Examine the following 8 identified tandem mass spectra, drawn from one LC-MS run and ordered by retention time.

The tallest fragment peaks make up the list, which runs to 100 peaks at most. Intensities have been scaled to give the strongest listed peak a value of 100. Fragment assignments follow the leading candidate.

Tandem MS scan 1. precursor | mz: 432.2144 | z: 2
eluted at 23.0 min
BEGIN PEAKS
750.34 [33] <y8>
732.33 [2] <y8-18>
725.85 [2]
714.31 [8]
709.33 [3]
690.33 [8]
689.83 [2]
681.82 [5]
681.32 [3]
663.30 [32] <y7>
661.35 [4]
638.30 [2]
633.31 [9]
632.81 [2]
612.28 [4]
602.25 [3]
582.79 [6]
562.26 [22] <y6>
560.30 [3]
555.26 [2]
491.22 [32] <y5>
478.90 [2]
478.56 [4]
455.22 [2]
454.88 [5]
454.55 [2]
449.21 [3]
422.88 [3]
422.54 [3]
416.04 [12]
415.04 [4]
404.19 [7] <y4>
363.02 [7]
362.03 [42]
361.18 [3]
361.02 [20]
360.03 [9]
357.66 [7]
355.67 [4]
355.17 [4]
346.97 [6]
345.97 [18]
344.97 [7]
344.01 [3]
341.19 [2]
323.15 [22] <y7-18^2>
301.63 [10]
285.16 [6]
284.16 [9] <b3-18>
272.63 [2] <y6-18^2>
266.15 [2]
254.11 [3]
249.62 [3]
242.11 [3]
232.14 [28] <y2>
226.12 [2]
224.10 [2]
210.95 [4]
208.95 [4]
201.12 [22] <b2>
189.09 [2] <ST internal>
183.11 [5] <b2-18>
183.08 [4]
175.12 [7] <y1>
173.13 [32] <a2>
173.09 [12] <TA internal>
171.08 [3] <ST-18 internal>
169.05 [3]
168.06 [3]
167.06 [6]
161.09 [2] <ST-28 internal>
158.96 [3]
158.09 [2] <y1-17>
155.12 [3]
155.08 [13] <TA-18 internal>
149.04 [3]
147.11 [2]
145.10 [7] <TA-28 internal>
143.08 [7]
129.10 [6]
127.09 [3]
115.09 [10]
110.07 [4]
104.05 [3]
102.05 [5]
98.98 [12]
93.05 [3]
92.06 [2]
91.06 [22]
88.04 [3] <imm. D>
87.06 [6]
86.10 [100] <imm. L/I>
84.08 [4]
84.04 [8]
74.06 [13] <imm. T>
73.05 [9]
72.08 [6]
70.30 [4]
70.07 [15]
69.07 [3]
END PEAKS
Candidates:
  ISTASGDGR (confidence 99%)
Modifications: none; Precursor error: -0.2 ppm; Bonds covered: 7 of 8; From protein: Guanine nucleotide-binding protein G(s) subunit alpha isoforms short (GNAS, P63092); Taxon: Homo sapiens; Order not shown by the fragments: G6-D7

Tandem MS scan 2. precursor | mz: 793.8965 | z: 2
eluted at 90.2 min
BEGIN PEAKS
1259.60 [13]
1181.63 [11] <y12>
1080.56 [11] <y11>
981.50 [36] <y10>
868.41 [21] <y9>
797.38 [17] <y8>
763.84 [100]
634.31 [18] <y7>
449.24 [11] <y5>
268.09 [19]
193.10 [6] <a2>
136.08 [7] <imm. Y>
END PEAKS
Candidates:
  GYNATVLAYGQTGSGK (confidence 90%)
Modifications: none; Precursor error: +3.0 ppm; Bonds covered: 7 of 15; Order not shown by the fragments: G1-A4, G10-Q11, T12-K16

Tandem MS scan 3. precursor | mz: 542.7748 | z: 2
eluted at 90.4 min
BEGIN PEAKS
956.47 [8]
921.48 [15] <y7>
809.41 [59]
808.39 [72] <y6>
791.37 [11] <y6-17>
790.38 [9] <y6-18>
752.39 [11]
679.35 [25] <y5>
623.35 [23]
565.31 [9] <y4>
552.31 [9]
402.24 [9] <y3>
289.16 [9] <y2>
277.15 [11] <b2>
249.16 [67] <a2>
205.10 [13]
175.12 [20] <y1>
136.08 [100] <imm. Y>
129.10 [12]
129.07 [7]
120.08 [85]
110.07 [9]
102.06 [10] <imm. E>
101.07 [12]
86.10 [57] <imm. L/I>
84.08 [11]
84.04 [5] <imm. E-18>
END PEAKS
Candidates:
  YLENYLNR (confidence 99%)
Modifications: none; Precursor error: +0.1 ppm; Bonds covered: 7 of 7; From protein: Phospholipase D2 (PLD2, O14939); Taxon: Homo sapiens; Order not shown by the fragments: none

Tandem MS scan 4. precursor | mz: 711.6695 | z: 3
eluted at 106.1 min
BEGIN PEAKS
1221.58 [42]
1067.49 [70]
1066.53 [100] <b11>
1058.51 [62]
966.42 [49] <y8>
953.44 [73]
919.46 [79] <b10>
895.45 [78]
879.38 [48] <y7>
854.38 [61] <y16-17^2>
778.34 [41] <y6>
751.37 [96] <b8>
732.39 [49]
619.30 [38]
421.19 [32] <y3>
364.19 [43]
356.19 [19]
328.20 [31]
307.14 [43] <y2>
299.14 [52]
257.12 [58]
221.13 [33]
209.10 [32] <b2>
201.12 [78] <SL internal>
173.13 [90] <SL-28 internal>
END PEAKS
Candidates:
  AHSLGGLDPAFTSTEDLNC[Carbamidomethyl]K (confidence 90%)
Modifications: carbamidomethylation on C19; Precursor error: +1.0 ppm; Bonds covered: 9 of 19; From protein: Signal-induced proliferation-associated 1-like protein 3 (SIPA1L3, O60292); Taxon: Homo sapiens; Order not shown by the fragments: A1-H2, S3-D8, P9-A10, E15-L17, C19-K20

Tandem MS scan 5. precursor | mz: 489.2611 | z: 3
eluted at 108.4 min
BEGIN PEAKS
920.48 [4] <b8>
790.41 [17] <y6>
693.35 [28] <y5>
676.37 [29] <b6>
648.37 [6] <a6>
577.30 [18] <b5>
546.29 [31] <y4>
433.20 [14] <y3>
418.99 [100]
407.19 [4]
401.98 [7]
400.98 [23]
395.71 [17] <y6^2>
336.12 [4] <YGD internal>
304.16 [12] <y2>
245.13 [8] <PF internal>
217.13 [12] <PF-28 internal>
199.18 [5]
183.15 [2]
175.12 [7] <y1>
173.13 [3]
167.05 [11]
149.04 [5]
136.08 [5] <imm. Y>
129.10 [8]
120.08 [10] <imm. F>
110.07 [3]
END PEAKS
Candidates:
  KLYGDVPFIEER (confidence 99%)
Modifications: none; Precursor error: +0.1 ppm; Bonds covered: 7 of 11; From protein: CTP synthase 2 (CTPS2, Q9NRF8); Taxon: Homo sapiens; Order not shown by the fragments: K1-D5

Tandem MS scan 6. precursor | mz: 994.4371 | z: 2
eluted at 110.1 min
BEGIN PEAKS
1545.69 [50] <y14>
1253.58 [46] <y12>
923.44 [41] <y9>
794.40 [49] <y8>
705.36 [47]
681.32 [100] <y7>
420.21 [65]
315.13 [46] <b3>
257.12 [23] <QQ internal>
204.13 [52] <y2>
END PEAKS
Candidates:
  ADQQYEC[Carbamidomethyl]VAEIGEGAYGK (confidence 90%)
Modifications: carbamidomethylation on C7; Precursor error: -1.6 ppm; Bonds covered: 7 of 17; From protein: Cyclin-dependent kinase 6 (CDK6, Q00534); Taxon: Homo sapiens; Order not shown by the fragments: A1-Q3, Y5-E6, C7-A9, G12-Y16, G17-K18

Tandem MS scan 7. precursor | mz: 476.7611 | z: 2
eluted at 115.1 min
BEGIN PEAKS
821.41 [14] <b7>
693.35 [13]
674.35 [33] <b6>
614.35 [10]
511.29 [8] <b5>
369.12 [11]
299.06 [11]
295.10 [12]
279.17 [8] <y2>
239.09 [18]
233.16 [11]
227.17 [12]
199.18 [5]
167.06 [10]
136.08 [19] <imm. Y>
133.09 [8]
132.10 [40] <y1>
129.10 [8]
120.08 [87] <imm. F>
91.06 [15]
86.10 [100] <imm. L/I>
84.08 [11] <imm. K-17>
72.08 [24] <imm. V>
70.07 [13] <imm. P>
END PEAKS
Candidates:
  KPVADYFL (confidence 90%)
Modifications: none; Precursor error: +1.1 ppm; Bonds covered: 3 of 7; From protein: Serine/threonine-protein phosphatase 4 catalytic subunit (PPP4C, P60510); Taxon: Homo sapiens; Order not shown by the fragments: K1-D5

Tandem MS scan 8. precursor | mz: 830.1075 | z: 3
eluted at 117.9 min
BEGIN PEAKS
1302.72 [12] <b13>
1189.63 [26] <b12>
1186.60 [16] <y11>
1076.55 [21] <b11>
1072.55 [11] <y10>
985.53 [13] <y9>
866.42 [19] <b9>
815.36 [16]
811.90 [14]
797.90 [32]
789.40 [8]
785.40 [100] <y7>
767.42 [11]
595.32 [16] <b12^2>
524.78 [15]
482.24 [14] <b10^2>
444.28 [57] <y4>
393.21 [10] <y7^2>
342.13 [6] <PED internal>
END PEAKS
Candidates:
  GNVISSHGNPILLNSSIPEDPSIK (confidence 90%)
Modifications: none; Precursor error: +1.5 ppm; Bonds covered: 9 of 23; From protein: 5'-nucleotidase (NT5E, P21589); Taxon: Homo sapiens; Order not shown by the fragments: G1-N9, S16-I17, P18-D20, P21-K24

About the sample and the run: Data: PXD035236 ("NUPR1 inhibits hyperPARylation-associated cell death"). This sample is of Homo sapiens origin. Experimental condition: strain: MiaPaCa-2; material: cell lysate immunoprecipitate; genotype: GFP-NUPR1 overexpression; treatment: glucose starvation; time: 24 h; extract: anti-GFP immunoprecipitation (GFP-Trap). The protease here was trypsin. The instrument was Q Exactive Plus, and the fragmentation method was HCD.